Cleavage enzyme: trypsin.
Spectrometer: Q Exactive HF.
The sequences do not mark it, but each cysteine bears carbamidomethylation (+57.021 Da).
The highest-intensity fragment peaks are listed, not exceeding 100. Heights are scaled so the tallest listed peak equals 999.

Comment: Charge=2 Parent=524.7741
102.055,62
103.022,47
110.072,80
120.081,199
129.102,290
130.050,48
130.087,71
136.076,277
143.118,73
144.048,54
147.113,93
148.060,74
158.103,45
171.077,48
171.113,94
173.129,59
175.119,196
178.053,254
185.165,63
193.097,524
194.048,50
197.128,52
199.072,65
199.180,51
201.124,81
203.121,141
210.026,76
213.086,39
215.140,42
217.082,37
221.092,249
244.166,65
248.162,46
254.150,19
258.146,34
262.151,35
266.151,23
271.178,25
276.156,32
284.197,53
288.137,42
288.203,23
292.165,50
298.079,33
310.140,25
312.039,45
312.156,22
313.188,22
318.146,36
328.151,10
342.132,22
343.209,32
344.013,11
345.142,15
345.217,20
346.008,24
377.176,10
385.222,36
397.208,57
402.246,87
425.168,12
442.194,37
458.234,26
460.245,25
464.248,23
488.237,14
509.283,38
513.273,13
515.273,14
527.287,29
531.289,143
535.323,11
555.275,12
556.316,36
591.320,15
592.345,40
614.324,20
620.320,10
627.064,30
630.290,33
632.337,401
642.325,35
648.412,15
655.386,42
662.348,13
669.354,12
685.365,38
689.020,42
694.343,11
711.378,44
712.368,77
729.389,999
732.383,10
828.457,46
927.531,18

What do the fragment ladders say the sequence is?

Since the precursor at m/z 524.7741 has charge 2+, its neutral mass is 1047.534 Da.

The y ladder begins at 19.018 (water plus a proton) and is read from the C-terminus:
y1 175.119: +156.101 = R
y2 288.203: +113.084 = L/I
y3 402.246: +114.043 = N
y4 531.289: +129.043 = E
y5 632.337: +101.048 = T
y6 729.389: +97.052 = P
y7 828.457: +99.068 = V
The whole peptide (MH+) lies 220.08 above the last y ion, matching maybe G + Y; order not shown

Combined: (220.08 Da)VPTENLR. These steps give only the mass of each gap. L stands for leucine or isoleucine, which have the same mass.

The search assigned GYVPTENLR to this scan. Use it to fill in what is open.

- GY: calculated 220.085, observed 220.08
Whole peptide: calculated 1047.535 Da, measured 1047.534.

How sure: confident, 99%
Peaks accounted for: 729.389 y6+; 193.097 a2+; 632.337 y5+; 136.076 Y immonium; 221.092 b2+; 175.119 y1+; 531.289 y4+; 402.246 y3+; 712.368 y6-NH3+; 102.055 E immonium; 197.128 int. VP; 292.165 a3+; 828.457 y7+; 711.378 y6-H2O+; 442.194 int. PTEN; 385.222 y3-NH3+; 310.140 int. PTE-H2O; 271.178 y2-NH3+; 288.203 y2+; 266.151 y4++; 614.324 y5-H2O+; 345.142 int. TEN; 513.273 y4-H2O+; 555.275 int. PTENL; 328.151 int. PTE